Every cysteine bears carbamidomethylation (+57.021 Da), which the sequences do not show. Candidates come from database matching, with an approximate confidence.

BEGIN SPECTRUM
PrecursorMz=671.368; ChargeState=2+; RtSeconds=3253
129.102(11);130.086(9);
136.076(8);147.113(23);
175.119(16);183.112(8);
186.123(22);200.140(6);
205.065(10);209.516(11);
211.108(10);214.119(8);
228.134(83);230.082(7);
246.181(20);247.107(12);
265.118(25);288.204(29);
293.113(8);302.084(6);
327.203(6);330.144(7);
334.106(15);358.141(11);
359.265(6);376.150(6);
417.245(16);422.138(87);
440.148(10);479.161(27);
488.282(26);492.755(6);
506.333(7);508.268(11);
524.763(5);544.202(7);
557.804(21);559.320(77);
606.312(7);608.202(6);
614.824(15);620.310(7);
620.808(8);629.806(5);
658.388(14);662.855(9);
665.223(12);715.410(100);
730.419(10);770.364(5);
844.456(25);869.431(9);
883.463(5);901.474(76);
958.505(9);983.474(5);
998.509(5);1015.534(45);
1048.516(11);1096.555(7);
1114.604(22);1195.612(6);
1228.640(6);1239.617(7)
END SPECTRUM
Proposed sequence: INVGNNSHFIVK
Confidence in the match: favoured
Close rivals: LNVGNNSHFIVK [outside chance]
The sequence fits with Ile and with Leu.
Peak labels (top candidate): 129.102 y(1)-H2O, 130.086 y(1)-NH3, 147.113 y(1), 200.140 a(2), 211.108 b(2)-NH3, 228.134 b(2), 246.181 y(2), 327.203 b(3), 359.265 y(3), 506.333 y(4), 508.268 y(9)++, 557.804 y(10)++, 606.312 y(11)-NH3++, 614.824 y(11)++, 662.855 parent-NH3++, 730.419 y(6), 958.505 y(8), 983.474 b(9), 998.509 y(9)-NH3, 1015.534 y(9), 1096.555 b(10), 1114.604 y(10), 1195.612 b(11), 1228.640 y(11)
Apparently also in the isolation window: EYM(+15.99)GEGVAAEIR (2+, m/z 670.81): 175.119 y(1), 288.204 y(2), 293.113 b(2), 417.245 y(3), 440.148 b(3), 488.282 y(4), 559.320 y(5), 658.388 y(6), 715.410 y(7), 844.456 y(8), 901.474 y(9), 1048.516 y(10)

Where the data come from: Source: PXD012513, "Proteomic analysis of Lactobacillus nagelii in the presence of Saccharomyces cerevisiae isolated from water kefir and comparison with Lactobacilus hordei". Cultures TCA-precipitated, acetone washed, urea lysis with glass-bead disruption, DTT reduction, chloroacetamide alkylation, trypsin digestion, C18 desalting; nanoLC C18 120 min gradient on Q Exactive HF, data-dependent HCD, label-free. The sample: organism: Liquorilactobacillus hordei; strain: TMW 1.1822; material: whole culture cells; treatment: none (single culture); time: 10 hour; medium: water kefir medium. Protein cleavage by trypsin. Fragmentation: HCD; instrument: Q Exactive HF.